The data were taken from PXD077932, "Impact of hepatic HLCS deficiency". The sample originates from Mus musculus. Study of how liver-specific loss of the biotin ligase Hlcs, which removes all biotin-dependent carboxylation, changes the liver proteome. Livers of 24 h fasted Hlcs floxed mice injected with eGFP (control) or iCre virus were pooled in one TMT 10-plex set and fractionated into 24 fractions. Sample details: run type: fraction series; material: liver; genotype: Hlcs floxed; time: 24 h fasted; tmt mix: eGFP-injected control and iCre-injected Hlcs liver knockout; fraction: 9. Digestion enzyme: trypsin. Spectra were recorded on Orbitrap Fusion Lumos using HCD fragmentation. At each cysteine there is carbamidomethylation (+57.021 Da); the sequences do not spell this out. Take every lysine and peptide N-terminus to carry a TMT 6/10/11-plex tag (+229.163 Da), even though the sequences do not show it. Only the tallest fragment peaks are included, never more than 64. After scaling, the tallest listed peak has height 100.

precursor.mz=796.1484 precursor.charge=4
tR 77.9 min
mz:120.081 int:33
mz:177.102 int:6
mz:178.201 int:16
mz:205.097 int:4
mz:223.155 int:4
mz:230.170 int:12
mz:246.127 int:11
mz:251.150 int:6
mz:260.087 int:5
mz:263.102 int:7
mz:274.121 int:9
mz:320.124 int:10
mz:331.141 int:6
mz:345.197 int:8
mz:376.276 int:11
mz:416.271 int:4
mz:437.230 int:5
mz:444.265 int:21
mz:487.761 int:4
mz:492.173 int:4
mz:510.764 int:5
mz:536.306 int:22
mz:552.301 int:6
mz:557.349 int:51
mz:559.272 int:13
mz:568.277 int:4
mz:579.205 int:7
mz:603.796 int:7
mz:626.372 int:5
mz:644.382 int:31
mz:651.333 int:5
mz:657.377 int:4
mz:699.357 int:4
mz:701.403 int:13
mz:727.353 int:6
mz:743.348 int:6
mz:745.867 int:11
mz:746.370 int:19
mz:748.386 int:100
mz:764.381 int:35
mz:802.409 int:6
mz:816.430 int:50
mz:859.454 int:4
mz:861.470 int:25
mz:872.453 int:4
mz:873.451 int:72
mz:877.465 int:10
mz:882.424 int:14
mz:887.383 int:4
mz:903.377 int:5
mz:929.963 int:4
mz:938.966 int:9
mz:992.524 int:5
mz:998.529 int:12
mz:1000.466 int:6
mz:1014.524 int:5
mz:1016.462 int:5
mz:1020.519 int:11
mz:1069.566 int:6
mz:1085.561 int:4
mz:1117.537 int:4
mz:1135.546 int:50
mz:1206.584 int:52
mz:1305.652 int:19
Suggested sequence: DVLSGDGFDAVICLGNSFAHLP(+15.99)DCK
Probability: 40%
Next best: DVLSGDGFDAVICLGNSFAH(+15.99)LPDCK (25%)
Ions assigned, taking the likeliest candidate: 376.276 is y1+, 536.306 is y2+, 651.333 is y3+, 764.381 is y4+, 877.465 is y5+, 1014.524 is y6+, 1085.561 is y7+, 745.867 is y11++, 802.409 is y12++, 882.424 is y13++, 938.966 is y14++, 345.197 is b1+, 444.265 is b2+, 557.349 is b3+, 644.382 is b4+, 701.403 is b5+, 816.430 is b6+, 873.451 is b7+, 1020.519 is b8+, 1135.546 is b9+, 1206.584 is b10+, 1305.652 is b11+, 746.370 is y4-H2O+, 859.454 is y5-H2O+, 929.963 is y14-H2O++, 626.372 is b4-H2O+, 1117.537 is b9-H2O+, 416.271 is a2+, 992.524 is a8+, 177.102 is internal-GF-CO, 205.097 is internal-GF, 223.155 is internal-HL-CO, 246.127 is internal-IC-CO, 251.150 is internal-HL, 260.087 is internal-SGD, 263.102 is internal-FD, 274.121 is internal-IC, 320.124 is internal-DGF, 331.141 is internal-CLG, 120.081 is immonium F, 230.170 is intact tag